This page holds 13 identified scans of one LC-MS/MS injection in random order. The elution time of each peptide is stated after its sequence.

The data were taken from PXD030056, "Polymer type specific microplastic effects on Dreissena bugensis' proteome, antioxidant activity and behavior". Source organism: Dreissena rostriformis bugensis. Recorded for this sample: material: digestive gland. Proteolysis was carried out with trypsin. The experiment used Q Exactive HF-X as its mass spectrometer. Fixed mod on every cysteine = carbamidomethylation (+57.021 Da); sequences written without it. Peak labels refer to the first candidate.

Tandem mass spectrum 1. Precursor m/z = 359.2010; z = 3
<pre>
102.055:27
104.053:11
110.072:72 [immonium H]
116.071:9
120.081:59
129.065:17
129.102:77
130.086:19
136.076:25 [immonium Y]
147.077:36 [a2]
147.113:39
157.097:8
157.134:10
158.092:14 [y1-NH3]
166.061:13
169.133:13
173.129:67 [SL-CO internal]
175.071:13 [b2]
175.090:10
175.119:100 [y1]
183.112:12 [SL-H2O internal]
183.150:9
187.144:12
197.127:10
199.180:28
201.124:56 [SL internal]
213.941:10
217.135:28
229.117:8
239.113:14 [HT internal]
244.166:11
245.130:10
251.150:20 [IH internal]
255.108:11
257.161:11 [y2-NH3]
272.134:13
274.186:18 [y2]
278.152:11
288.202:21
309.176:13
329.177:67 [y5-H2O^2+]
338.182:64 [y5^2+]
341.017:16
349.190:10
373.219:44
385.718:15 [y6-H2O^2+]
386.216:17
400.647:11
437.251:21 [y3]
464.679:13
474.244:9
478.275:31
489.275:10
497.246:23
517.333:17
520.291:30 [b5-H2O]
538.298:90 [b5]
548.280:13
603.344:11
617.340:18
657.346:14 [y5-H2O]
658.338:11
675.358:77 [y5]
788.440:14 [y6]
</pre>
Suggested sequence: SSLIHTYVR
Estimated confidence: 99%
RT (min): 52.8

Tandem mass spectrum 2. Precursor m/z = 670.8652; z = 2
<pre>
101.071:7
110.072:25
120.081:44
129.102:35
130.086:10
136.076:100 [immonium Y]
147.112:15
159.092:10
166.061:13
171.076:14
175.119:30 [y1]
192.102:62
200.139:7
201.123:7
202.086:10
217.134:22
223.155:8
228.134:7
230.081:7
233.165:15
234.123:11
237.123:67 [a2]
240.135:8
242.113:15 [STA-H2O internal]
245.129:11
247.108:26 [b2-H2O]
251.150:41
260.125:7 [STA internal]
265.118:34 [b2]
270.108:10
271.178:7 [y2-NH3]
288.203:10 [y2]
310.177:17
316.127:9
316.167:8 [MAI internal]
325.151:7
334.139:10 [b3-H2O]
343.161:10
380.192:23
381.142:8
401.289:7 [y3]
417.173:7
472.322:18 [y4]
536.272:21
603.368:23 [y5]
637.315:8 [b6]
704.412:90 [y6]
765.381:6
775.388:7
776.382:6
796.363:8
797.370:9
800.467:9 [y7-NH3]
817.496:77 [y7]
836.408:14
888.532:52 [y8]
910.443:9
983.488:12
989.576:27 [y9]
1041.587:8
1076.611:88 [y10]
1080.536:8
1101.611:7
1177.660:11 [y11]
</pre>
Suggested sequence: YTSTAITMAILR
Estimated confidence: 99%
RT (min): 106.1

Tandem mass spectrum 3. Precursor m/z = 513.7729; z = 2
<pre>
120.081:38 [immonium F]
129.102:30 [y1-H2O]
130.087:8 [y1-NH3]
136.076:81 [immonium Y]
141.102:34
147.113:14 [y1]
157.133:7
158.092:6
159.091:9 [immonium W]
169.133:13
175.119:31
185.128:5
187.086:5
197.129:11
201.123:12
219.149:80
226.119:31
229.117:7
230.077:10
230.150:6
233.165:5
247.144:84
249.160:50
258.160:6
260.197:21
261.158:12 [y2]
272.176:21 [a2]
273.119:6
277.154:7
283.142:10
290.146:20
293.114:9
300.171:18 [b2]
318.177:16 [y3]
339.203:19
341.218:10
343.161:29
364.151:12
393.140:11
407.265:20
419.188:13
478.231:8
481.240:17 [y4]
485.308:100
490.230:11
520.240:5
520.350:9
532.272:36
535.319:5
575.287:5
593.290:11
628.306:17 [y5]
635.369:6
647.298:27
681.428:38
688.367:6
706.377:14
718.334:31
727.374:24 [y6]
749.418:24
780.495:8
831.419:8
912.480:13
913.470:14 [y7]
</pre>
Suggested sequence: LWVFYGNK
Estimated confidence: 99%
Probably co-isolated: TKYEAIIADLEDR (3+, m/z 512.94): y1 175.119, b2 230.150, y2 290.146, y3 419.188, y4 532.272, b5 593.290, y5 647.298, b6 706.377, y6 718.334, y7 831.419
RT (min): 96.2

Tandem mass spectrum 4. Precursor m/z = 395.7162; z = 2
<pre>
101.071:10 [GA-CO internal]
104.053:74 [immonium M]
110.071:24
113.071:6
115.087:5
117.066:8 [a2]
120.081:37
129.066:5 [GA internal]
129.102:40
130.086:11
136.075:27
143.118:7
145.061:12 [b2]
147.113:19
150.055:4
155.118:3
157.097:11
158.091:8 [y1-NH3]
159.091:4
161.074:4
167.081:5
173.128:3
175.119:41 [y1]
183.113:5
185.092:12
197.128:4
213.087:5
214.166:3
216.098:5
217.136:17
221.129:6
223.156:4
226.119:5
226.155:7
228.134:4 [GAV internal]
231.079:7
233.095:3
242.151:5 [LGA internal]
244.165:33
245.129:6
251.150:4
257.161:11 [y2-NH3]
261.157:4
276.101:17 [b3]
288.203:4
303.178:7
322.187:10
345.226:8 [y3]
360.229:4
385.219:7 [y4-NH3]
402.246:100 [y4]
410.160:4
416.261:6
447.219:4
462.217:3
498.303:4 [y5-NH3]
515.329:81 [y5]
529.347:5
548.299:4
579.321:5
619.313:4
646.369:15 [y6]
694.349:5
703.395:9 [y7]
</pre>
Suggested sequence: SGMLGAVR
Estimated confidence: 99%
RT (min): 51.5

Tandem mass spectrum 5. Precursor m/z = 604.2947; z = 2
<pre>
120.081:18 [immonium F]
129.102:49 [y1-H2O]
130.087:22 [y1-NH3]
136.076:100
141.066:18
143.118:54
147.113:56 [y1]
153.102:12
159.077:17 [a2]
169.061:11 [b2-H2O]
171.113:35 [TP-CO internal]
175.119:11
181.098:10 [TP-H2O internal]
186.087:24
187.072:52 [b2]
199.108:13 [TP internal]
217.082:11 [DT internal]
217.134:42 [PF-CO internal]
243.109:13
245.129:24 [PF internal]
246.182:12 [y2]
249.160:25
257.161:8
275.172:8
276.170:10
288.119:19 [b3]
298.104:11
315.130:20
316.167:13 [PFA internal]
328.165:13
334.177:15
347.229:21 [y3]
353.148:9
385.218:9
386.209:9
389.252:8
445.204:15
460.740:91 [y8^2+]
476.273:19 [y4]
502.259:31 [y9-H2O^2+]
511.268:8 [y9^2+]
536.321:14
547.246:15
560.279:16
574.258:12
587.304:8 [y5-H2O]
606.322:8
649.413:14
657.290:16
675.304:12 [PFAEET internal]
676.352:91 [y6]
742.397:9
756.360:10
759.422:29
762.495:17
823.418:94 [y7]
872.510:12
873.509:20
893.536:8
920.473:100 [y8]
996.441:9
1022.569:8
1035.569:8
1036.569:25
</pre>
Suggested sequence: ADTPFAEETVK
Estimated confidence: 99%
Probably co-isolated: ANEMLLFNKK (2+, m/z 604.33): b2 186.087, b3 315.130, y3 389.252, y4 536.321, y8 1022.569
RT (min): 65.7

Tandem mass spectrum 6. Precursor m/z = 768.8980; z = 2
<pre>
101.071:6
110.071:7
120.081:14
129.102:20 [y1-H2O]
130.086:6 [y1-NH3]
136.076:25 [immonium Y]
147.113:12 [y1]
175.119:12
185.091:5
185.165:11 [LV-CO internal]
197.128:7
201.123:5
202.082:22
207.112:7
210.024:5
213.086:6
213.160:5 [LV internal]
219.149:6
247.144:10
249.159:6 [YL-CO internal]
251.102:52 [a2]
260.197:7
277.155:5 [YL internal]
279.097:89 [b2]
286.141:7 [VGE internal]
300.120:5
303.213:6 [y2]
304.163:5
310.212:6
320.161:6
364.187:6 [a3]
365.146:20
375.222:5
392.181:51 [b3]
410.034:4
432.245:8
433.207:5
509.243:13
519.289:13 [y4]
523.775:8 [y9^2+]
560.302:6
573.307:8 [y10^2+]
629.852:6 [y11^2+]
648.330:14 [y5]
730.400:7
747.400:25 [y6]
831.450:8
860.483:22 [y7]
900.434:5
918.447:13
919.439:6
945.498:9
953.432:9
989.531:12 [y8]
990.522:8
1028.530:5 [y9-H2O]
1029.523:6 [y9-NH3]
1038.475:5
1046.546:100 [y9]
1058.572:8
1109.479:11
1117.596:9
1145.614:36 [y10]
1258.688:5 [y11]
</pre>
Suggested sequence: DYLVGEIVESERK
Estimated confidence: 99%
RT (min): 89.9

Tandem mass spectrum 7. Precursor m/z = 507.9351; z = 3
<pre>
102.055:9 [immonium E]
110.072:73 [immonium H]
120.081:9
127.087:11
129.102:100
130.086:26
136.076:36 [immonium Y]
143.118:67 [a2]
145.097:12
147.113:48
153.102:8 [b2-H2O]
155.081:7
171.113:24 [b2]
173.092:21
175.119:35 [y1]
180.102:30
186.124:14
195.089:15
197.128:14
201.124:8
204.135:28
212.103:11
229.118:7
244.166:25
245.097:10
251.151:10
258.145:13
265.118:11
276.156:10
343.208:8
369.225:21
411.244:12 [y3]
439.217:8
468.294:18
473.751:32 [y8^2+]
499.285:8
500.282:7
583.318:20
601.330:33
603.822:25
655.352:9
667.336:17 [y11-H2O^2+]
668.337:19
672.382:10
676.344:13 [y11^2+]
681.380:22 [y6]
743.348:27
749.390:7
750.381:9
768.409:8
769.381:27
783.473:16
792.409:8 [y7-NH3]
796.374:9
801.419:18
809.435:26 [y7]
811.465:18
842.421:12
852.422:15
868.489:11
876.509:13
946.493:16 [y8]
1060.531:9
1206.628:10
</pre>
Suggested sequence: AVEYLHQNGVVHR
Estimated confidence: 99%
RT (min): 42.9

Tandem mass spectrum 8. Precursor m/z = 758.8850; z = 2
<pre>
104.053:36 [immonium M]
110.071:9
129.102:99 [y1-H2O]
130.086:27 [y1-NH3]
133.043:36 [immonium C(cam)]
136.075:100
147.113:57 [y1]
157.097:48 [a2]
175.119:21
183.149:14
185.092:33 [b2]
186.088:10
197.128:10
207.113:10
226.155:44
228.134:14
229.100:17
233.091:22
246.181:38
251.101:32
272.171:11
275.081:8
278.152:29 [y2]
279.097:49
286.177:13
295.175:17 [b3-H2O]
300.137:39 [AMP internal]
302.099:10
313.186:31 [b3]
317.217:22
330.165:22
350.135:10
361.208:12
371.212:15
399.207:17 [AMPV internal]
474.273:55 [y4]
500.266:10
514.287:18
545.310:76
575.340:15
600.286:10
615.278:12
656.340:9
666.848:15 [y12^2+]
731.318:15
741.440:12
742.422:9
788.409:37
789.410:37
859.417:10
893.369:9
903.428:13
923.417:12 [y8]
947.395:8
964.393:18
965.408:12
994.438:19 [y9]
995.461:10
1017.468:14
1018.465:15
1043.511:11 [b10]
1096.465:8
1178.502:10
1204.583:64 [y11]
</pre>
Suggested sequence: SPKPIASCAMPVMK
Estimated confidence: 98%
RT (min): 61.7

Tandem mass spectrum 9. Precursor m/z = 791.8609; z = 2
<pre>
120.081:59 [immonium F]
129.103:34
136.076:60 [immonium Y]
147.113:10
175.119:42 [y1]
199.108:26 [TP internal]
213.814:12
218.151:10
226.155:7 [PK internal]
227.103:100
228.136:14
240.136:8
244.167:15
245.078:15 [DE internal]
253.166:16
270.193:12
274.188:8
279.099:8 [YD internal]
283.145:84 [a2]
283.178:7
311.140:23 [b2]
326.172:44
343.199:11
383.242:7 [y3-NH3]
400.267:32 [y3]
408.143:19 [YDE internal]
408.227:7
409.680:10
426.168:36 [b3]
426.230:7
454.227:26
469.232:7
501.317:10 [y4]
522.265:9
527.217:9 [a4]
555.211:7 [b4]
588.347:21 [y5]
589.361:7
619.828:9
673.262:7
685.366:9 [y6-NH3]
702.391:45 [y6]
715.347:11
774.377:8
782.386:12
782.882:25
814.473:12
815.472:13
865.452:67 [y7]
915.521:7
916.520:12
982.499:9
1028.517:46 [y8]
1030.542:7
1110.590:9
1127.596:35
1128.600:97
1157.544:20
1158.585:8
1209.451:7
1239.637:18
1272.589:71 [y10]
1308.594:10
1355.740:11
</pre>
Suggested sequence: FYDEYYNSTPKR
Estimated confidence: 99%
RT (min): 59.3

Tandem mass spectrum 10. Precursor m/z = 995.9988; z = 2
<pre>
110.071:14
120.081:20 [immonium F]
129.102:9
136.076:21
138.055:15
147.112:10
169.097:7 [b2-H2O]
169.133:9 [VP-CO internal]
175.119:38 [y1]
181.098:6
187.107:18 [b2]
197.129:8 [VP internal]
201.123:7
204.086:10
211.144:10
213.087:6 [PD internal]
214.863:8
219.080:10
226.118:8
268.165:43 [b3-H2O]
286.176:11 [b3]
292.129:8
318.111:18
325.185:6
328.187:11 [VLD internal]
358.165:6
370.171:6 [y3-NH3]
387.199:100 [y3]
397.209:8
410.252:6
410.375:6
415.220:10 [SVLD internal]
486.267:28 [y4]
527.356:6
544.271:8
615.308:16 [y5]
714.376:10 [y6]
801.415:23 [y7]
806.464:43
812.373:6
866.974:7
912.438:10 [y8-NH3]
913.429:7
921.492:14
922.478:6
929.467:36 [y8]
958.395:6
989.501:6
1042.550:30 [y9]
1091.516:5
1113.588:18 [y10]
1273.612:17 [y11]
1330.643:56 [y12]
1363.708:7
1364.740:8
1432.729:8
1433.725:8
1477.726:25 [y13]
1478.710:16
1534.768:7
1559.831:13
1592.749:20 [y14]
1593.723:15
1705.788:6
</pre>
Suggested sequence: VSVLDFGCAIQSVEVPDR
Estimated confidence: 99%
RT (min): 142.4

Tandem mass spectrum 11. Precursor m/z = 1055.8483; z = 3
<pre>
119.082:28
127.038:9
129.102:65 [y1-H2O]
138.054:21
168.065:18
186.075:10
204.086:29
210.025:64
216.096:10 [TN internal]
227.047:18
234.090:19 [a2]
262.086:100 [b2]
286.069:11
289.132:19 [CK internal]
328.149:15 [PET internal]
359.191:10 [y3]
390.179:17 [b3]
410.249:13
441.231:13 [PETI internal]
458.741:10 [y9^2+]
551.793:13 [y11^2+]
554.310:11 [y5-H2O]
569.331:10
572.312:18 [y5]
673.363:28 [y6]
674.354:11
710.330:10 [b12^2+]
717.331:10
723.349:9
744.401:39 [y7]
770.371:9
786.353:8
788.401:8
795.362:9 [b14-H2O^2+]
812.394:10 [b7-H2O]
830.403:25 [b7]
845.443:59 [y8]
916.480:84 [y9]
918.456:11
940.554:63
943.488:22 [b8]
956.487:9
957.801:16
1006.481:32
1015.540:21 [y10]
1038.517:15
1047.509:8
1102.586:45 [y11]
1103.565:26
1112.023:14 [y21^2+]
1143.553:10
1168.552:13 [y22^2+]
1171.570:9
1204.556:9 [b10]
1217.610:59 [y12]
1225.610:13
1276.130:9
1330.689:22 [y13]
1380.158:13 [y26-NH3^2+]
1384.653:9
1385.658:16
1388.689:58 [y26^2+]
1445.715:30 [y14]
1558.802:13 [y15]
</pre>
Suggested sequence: TCKPETILCTNTSTLDIDSVATATGRPDK
Estimated confidence: 99%
RT (min): 93.2

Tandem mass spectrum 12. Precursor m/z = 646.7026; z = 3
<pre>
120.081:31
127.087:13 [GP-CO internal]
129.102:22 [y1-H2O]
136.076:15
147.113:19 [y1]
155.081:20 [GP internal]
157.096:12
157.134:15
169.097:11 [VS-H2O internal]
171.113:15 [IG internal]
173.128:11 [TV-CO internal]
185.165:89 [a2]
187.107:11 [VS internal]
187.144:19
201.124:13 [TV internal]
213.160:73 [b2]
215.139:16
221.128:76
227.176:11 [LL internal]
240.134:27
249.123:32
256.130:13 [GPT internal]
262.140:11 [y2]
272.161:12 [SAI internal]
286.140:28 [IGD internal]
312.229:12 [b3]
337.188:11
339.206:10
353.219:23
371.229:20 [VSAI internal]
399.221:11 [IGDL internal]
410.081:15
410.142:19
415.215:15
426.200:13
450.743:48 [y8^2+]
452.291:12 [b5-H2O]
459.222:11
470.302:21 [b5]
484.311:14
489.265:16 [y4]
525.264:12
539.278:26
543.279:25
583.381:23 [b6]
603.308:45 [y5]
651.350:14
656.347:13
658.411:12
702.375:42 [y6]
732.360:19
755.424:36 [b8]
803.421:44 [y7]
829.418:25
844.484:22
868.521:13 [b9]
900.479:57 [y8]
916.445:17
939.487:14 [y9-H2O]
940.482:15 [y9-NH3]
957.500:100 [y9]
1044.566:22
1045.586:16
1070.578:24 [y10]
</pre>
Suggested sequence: IVVSAIGDLLGPTVNNLDK
Estimated confidence: 99%
RT (min): 144.9

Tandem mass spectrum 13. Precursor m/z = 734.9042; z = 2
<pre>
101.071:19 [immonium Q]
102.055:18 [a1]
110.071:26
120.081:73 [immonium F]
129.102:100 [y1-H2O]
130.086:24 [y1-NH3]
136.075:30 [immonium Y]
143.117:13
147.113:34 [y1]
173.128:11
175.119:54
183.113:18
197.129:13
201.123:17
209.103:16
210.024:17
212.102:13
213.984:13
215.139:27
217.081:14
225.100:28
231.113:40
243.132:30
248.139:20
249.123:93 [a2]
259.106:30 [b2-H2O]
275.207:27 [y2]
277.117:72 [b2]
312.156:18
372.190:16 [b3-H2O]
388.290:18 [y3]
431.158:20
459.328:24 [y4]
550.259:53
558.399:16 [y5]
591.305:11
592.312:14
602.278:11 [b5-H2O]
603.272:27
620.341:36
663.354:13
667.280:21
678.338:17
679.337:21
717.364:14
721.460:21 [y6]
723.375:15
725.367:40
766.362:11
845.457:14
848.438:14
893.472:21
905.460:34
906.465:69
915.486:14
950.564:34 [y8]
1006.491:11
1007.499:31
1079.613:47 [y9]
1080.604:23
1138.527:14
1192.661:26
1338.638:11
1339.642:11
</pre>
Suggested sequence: EFIETQYVALKK
Estimated confidence: 99%
RT (min): 77.2